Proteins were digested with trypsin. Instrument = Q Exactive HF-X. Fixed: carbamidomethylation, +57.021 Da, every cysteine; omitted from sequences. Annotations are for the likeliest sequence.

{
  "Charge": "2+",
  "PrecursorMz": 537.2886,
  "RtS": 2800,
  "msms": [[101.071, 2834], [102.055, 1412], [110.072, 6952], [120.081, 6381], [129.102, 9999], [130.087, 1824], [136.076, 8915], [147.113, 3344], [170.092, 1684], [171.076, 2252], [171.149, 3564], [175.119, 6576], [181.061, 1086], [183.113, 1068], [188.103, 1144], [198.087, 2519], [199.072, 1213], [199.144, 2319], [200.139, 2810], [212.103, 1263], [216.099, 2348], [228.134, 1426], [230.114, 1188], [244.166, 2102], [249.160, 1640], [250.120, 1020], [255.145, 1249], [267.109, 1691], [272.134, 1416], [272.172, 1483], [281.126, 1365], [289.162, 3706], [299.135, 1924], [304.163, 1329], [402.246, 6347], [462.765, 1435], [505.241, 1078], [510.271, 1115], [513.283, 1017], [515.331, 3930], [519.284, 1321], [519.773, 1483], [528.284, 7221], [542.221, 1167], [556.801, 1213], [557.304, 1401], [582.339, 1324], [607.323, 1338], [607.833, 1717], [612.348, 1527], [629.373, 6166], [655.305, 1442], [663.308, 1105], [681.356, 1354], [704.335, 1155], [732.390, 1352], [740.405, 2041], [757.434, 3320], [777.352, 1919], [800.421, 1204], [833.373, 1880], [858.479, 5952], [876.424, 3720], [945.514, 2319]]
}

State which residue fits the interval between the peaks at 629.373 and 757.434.
The peaks are 128.061 apart, matching glutamine (Q) with residue mass 128.059.

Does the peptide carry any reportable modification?
None to report.

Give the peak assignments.
101.071 -> a1 | 175.119 -> y1 | 188.103 -> a2 | 198.087 -> b2-H2O | 199.072 -> b2-NH3 | 200.139 -> NL-CO internal | 212.103 -> TQ-H2O internal | 216.099 -> b2 | 228.134 -> NL internal | 230.114 -> TQ internal | 272.134 -> y2-NH3 | 289.162 -> y2 | 299.135 -> b3-H2O | 402.246 -> y3 | 515.331 -> y4 | 528.284 -> precursor-H2O++ | 542.221 -> b5-NH3 | 612.348 -> y5-NH3 | 629.373 -> y5 | 655.305 -> b6-NH3 | 740.405 -> y6-NH3 | 757.434 -> y6 | 858.479 -> y7 | 945.514 -> y8

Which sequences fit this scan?
QSTQNLLNR
Est. probability: 0.99

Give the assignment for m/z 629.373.
Identity of m/z 629.373: y5 - the last 5 residues (NLLNR), charge 1+.